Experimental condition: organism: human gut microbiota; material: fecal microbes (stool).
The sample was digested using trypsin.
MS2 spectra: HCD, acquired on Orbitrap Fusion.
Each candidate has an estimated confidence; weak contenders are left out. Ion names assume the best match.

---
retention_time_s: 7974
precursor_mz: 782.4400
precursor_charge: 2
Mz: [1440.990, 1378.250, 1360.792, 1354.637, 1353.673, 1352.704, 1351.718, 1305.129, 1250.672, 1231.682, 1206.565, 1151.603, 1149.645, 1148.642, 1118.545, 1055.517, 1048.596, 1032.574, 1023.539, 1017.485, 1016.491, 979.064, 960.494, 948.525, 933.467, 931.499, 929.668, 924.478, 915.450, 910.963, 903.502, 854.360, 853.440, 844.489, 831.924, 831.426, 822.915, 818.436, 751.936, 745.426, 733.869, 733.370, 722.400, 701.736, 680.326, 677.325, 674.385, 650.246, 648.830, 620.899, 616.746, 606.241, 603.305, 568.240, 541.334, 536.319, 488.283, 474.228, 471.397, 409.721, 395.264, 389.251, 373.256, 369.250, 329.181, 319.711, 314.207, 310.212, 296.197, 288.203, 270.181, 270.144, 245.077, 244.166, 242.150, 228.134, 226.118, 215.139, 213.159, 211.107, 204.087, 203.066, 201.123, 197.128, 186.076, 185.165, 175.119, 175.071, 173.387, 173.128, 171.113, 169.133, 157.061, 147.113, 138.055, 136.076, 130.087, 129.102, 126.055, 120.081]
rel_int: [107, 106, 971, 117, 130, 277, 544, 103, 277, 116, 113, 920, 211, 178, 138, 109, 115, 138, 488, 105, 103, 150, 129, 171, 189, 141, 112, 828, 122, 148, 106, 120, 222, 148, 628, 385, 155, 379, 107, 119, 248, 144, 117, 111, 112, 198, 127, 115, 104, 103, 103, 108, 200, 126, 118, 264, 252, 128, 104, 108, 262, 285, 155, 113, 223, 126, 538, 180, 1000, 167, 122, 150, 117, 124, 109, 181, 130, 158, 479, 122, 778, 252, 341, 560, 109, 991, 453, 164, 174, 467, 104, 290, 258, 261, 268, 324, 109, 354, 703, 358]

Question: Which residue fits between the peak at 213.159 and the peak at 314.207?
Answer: The separation is 101.048, consistent with threonine (T) at residue mass 101.048.

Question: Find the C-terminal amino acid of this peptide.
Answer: R, that is, arginine.

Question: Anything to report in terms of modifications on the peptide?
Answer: Yep: an N-acetylhexosamine on N8.

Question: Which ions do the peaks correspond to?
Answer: 296.197 b3-H2O; 185.165 a2; 1151.603 y8; 924.478 y6; 1351.718 y10; 314.207 b3; 1023.539 y7; 213.159 b2; 175.119 y1; 120.081 imm F; 389.251 y3; 1250.672 y9; 536.319 y4; 395.264 b4-H2O; 329.181 int(TVQ); 853.440 y5; 288.203 y2; 541.334 b5

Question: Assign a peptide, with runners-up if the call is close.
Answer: VITVQVAN[+203.0794]FTLR
Confidence: probable, 90%
Other possibilities: none

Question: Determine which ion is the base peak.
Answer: The peak at m/z 296.197 belongs to b3-H2O, i.e. the first 3 residues (VIT), charge 1+ after loss of water.